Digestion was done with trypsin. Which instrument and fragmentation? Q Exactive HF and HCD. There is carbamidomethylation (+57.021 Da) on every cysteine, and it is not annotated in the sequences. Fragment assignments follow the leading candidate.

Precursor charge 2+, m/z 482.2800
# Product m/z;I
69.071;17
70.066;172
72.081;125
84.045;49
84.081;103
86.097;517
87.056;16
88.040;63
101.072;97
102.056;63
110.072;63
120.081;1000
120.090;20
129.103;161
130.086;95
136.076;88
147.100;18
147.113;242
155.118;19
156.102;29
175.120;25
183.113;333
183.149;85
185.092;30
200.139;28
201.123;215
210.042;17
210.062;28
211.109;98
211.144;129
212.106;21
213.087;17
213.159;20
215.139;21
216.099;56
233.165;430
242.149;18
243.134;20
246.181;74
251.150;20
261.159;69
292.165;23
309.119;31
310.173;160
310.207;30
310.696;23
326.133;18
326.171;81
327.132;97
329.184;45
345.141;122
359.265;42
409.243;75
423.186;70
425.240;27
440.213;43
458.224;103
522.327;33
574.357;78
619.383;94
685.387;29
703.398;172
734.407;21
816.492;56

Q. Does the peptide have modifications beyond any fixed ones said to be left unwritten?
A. No, there is none to report.

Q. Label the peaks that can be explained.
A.
ion	m/z
imm V	72.081
imm E-H2O	84.045
imm K-NH3	84.081
imm L/I	86.097
imm Q	101.072
imm E	102.056
imm F	120.081
y1-H2O	129.103
y1-NH3	130.086
y1	147.113
internal IV	213.159
internal LE-CO	215.139
internal SQ	216.099
a2	233.165
internal QI	242.149
internal LE	243.134
y2	246.181
b2	261.159
internal ESQ-H2O	327.132
internal SQI	329.184
internal ESQ	345.141
y3	359.265
internal LESQ	458.224
y5	574.357
y6-H2O	685.387
y6	703.398

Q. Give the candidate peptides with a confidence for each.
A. FLESQIVK
Confidence: 0.99

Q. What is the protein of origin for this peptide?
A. V-type proton ATPase 116 kDa subunit a 2 (vha-5, G5EEK9, Caenorhabditis elegans), residues 67 to 74.

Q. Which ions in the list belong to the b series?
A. b2.

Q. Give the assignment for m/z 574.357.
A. The m/z 574.357 peak is y5, meaning the last 5 residues (SQIVK), charge 1+.